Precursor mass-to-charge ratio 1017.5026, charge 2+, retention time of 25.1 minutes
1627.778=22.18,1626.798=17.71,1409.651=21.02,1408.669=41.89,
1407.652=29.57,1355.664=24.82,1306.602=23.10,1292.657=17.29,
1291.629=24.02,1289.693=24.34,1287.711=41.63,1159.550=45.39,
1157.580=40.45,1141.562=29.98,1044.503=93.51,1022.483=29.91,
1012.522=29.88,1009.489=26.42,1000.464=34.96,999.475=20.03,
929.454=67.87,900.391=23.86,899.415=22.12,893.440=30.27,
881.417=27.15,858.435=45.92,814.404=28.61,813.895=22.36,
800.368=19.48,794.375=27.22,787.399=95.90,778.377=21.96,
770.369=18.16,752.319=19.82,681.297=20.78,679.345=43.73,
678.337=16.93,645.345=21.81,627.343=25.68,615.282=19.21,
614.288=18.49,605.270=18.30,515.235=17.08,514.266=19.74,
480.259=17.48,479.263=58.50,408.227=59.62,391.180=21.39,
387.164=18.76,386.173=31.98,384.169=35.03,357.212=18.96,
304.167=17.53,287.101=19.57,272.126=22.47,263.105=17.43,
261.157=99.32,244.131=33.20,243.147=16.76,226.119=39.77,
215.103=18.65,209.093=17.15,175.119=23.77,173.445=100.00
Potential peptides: {"LKDNGVTFHEVDAEAFNK": "99%"}
Formula: C90H136N24O30 | Theoretical neutral mass: 2032.9854 Da | Mass error: +2.6 ppm | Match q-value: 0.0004 | Source protein: Bacterial extracellular solute-binding protein, family 7 (HMPREF0397_0438, D5RB53) | Taxon: Fusobacterium nucleatum | Neutral mass: 2032.991 Da
Matched peaks:
y2+ 261.157
y3+ 408.227
y4+ 479.263
y6+ 679.345
y7+ 794.375
y8+ 893.440
y9+ 1022.483
y10+ 1159.550
y11+ 1306.602
y12+ 1407.652
b3+ 357.212
b6+ 627.343
b9+ 1012.522
b10+ 1141.562
b12+ 1355.664
b12++ 678.337
b14++ 778.377
b15+ 1626.798
b15++ 813.895
y2-H2O+ 243.147
y2-NH3+ 244.131
b8-NH3+ 858.435
int AEA 272.126
int DNG 287.101

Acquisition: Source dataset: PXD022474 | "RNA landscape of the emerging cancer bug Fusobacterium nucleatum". Organism(s): Fusobacterium nucleatum subsp. nucleatum ATCC 23726. Experimental condition: strain: ATCC 23726. Enzyme: trypsin. Mass spectrometer Orbitrap Fusion, fragmentation HCD.